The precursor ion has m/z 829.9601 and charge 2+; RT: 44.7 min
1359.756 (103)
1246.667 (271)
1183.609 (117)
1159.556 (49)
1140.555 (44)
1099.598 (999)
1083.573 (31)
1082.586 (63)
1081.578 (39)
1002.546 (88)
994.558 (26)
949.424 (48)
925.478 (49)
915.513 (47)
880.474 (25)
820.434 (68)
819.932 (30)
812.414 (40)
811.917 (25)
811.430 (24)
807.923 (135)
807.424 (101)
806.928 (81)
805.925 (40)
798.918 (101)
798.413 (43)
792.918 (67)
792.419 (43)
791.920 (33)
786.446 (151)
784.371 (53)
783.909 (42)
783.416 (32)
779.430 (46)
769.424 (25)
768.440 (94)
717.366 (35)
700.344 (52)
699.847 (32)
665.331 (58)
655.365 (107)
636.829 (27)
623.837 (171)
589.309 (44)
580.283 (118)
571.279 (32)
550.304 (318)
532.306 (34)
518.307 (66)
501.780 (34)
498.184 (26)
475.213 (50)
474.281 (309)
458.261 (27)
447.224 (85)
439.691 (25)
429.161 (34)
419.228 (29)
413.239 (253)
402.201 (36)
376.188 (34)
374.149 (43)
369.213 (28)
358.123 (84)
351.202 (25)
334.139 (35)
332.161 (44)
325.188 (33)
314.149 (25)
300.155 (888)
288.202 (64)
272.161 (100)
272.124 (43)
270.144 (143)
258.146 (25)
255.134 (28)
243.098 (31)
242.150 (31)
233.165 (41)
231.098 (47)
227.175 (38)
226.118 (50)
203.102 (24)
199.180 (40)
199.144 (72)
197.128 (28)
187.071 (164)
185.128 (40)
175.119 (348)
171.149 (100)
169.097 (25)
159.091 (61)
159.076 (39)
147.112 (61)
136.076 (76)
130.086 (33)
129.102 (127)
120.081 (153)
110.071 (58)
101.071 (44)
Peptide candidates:
1. DAILFPSFIHSQKR | low
2. DALLFPSFIHSQKR | low
I/L variants: identical fragment masses.
Observed mass: 1657.906 Da
Fragment ions (first sequence):
m/z 1099.60: y9
m/z 300.16: b3
m/z 175.12: y1
m/z 550.30: y9++
m/z 1246.67: y10
m/z 413.24: b4
m/z 623.84: y10++
m/z 187.07: b2
m/z 120.08: imm(F)
m/z 655.37: y5
m/z 1359.76: y11
m/z 272.16: a3
m/z 768.44: y6
m/z 1002.55: y8
m/z 518.31: y4
m/z 110.07: imm(H)
m/z 915.51: y7
m/z 332.16: int. FPS
m/z 101.07: imm(Q)
m/z 199.18: int. IL-CO
m/z 185.13: int. AI
m/z 1081.58: y9-H2O
m/z 159.08: a2
m/z 227.18: int. IL
m/z 501.78: y8++
m/z 458.26: y7++
m/z 314.15: int. FPS-H2O

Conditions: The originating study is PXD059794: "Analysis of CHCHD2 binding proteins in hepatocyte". Sample species: Mus musculus. Conditions of this sample: material: primary hepatocytes; genotype: overexpression of human CHCHD2 (adenovirus); extract: co-immunoprecipitation eluate. Digestion protease: trypsin. For these measurements the instrument was Q Exactive HF.